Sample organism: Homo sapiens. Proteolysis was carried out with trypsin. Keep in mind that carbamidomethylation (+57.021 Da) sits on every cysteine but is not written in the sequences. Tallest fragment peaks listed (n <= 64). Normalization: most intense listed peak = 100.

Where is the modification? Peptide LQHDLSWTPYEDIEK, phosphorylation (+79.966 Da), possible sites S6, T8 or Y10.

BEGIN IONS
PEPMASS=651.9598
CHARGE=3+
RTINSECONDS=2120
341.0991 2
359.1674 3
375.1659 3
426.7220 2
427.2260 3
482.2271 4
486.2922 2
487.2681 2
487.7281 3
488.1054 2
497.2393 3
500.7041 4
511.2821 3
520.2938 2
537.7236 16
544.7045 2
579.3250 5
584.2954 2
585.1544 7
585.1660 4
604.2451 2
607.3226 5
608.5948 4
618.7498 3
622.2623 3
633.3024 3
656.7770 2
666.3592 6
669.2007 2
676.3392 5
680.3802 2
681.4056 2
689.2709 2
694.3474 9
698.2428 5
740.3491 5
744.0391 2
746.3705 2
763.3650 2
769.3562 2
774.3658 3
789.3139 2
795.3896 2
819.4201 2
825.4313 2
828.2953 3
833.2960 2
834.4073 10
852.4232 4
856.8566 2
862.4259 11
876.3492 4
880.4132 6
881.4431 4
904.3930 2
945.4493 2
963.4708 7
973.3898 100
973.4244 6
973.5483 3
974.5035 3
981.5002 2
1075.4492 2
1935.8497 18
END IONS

Modification site Y10, peptide LQHDLSWTPY(+79.97)EDIEK. The site that agrees with y(6) at 876.3492 and y(7) at 973.3898 is Y10 and not T8. The site that agrees with y(8)(2+) at 537.7236, b(6) at 694.3474 and y(7) at 973.3898 is Y10 and not S6.

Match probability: 99%
Peak annotations: 633.3024 (y(5)), 876.3492 (y(6)), 973.3898 (y(7)), 537.7236 (y(8)(2+)), 856.8566 (y(13)(2+)), 607.3226 (b(5)), 694.3474 (b(6)), 904.3930 (b(14)(2+)), 676.3392 (b(6)-H2O), 862.4259 (b(7)-H2O), 963.4708 (b(8)-H2O), 579.3250 (a(5)), 666.3592 (a(6)), 375.1659 (internal SWT), 488.1054 (internal Y(+79.97)ED), 698.2428 (internal PY(+79.97)EDI)